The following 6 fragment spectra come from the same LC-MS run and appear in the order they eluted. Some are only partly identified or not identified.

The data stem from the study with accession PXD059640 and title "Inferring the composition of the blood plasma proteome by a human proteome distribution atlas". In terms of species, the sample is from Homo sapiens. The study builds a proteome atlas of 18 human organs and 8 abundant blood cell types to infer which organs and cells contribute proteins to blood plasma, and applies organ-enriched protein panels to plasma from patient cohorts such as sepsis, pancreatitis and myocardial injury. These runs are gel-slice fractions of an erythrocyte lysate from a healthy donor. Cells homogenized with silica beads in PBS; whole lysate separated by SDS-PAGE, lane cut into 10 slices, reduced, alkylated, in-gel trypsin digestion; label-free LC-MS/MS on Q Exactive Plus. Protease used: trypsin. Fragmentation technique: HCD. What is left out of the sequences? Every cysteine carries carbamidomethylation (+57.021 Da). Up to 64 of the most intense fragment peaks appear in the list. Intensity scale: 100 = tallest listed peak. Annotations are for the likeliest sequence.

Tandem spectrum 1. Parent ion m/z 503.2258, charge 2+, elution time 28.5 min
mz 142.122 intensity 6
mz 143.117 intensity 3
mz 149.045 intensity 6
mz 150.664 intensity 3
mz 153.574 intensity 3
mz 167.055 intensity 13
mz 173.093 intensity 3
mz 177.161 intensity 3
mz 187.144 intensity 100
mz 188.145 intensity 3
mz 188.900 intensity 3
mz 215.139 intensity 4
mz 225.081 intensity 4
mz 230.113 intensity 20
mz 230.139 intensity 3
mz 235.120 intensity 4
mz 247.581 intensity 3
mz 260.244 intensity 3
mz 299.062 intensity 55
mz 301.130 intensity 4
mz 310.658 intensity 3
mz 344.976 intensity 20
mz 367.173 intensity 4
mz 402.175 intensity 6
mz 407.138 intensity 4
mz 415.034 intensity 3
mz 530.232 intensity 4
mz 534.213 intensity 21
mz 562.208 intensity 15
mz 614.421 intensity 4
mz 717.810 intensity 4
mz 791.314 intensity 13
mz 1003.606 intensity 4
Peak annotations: {"y2": 230.113, "y3": 367.173, "y4": 530.232, "y6": 791.314, "b2": 215.139, "a2": 187.144, "int(HP)": 235.120, "int(YH)": 301.130, "int(TYH)": 402.175, "int(CTYH)": 562.208, "a2 isotope": 188.145}
Candidates:
* TICTYHPN (prob. 95%)

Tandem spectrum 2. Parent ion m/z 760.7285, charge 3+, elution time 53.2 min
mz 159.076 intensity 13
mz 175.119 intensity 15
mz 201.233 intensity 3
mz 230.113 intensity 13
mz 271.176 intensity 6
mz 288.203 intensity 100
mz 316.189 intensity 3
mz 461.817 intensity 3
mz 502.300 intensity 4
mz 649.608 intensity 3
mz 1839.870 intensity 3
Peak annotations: {"y1": 175.119, "y2": 288.203, "b4++": 230.113, "y2-NH3": 271.176}
Candidates:
* EKSNLAHSLQVAQQQAEELR at M+1 (prob. 50%)

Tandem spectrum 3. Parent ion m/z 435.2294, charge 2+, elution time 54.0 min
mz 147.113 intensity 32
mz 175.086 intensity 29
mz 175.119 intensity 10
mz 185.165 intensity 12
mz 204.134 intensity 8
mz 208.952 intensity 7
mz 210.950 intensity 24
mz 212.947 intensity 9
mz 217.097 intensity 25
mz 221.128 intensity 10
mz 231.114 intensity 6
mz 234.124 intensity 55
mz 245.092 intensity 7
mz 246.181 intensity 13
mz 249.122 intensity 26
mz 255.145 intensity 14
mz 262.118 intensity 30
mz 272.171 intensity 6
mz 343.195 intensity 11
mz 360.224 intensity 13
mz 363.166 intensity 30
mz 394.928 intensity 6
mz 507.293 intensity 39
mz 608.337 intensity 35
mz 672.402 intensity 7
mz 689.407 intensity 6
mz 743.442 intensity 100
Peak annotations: {"y1": 147.113, "y2": 246.181, "y3": 360.224, "y4": 507.293, "y5": 608.337, "b2": 262.118, "b3": 363.166, "y3-NH3": 343.195, "b2-NH3": 245.092, "a2": 234.124, "int(FT-CO)": 221.128, "int(FT-H2O)": 231.114, "int(FT)": 249.122}
Candidates:
* NFTFNVK (prob. 99%)

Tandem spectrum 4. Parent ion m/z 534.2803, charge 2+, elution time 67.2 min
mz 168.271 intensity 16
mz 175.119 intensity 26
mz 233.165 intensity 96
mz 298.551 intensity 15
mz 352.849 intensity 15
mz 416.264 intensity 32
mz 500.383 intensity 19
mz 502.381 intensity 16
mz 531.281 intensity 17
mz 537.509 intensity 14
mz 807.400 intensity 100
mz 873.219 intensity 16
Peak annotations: {"y1": 175.119, "y3": 416.264, "y4": 531.281, "y6": 807.400, "a2": 233.165}
Candidates:
* FIFEDQIR (prob. 99%)

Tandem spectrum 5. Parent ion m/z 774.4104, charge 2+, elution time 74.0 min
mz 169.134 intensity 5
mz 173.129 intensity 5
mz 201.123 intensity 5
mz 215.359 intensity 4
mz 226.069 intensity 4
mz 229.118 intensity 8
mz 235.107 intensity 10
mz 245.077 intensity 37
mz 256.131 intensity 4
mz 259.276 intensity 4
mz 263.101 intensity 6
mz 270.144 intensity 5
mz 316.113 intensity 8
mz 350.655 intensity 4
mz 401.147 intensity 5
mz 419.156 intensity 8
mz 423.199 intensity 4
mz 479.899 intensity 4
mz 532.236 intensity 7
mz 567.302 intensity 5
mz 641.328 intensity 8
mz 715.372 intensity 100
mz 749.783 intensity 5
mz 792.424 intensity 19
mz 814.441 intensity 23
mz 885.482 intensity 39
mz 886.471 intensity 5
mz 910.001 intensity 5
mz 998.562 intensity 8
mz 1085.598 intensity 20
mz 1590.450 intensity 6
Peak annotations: {"y7": 715.372, "y8": 814.441, "y9": 885.482, "y10": 998.562, "y11": 1085.598, "b2": 229.118, "b5-H2O": 532.236, "a2": 201.123, "int(FS)": 235.107, "int(PGT)": 256.131, "int(DF)": 263.101}
Candidates:
* IDFSSIAVPGTSSPR[+14.0157] (prob. 35%)

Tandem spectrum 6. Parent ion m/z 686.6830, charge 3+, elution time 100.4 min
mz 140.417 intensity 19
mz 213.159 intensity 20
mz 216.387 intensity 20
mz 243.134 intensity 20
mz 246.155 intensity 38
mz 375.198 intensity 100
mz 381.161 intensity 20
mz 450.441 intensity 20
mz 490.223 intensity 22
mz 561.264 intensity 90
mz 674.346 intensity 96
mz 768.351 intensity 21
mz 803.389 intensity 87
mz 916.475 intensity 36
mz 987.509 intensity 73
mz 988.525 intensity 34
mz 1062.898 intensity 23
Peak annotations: {"y2": 246.155, "y3": 375.198, "y4": 490.223, "y5": 561.264, "y6": 674.346, "y7": 803.389, "y8": 916.475, "y9": 987.509, "int(IV)": 213.159, "int(LE)": 243.134}
Candidates:
* SSNDDIVLVQALELADEAR (prob. 90%)